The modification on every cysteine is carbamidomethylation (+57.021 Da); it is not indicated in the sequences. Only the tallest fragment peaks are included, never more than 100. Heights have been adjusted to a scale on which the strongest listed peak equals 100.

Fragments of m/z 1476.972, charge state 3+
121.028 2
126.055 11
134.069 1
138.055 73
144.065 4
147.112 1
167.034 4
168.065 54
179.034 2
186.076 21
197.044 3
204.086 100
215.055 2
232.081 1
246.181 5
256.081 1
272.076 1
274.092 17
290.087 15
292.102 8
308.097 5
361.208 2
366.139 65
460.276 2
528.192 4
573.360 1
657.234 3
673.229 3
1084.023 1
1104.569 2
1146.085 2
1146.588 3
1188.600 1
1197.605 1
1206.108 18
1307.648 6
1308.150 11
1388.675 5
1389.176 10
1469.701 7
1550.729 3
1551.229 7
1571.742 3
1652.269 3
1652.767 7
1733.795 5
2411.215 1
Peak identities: y1 +K (147.112) | y2 +V (246.181) | y3 +D (361.208) | y4 +V (460.276) | y5 +I (573.360) | HexNAc fragment oxonium (138.055) | HexNAc fragment oxonium (144.065) | HexNAc-2H2O oxonium (168.065) | HexNAc-H2O oxonium (186.076) | HexNAc oxonium (204.086) | NeuAc-H2O oxonium (274.092) | NeuGc-H2O oxonium (290.087) | NeuAc oxonium (292.102) | NeuGc oxonium (308.097) | HexHexNAc oxonium (366.139) | Hex2HexNAc oxonium (528.192) | HexHexNAcNeuAc oxonium (657.234) | Y0++ (1104.569) | Y1++ (1206.108) | Y2++ (1307.648) | Y3++ (1388.675) | Y4++ (1469.701) | Y5++ (1550.729) | Y1 (2411.215) | Y2++ 13C (1308.150) | Y3++ 13C (1389.176) | Y5++ 13C (1551.229)
What it could be: {"IN[Glycan:HexNAc4Hex5NeuAc1NeuGc1]VSYTGERPSSNMVIVDVK": 0.90}
Calculated monoisotopic mass: 4427.8930 Da | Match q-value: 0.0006 | From protein: Pregnancy zone protein (Pzp, Q61838) | Order not shown by the fragments: I1-V15

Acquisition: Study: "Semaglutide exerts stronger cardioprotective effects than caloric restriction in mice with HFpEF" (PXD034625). organism=Mus musculus. The sample: material: blood plasma. Enzymatic digestion was performed using trypsin. Acquired with HCD fragmentation.